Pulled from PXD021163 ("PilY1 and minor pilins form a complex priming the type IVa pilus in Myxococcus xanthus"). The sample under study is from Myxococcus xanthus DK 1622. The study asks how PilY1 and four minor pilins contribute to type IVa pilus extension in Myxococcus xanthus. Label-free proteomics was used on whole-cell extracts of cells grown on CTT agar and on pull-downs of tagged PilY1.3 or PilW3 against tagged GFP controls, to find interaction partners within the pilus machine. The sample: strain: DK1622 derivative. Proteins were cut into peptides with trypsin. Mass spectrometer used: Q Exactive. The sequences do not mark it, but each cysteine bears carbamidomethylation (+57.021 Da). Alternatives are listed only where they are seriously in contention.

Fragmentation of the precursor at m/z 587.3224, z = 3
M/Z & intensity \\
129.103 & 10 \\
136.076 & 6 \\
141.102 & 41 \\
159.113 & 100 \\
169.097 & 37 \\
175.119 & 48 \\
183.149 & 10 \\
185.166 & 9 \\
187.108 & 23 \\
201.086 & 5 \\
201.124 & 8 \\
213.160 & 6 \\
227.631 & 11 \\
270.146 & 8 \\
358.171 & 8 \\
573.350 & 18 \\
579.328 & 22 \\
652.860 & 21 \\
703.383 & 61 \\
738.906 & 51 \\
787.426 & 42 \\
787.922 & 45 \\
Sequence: SVPATFLGIWDELRR 0.99
PTMs: none | Theoretical neutral mass: 1758.9417 Da | Precursor mass error: +2.1 ppm | Share of listed intensity explained: 81% | Bond coverage: 7 of 14 | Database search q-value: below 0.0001 | Protein: UvrABC system protein A (uvrA, Q1D9R5) | Location: 1511-1525
Fragment ions:
a2 159.113
b2-H2O 169.097
y1 175.119
b2 187.108
int(PAT) 270.146
y4 573.350
y9^2 579.328
y10^2 652.860
y11^2 703.383
y12^2 738.906
y13^2 787.426
y13^2 iso1 787.922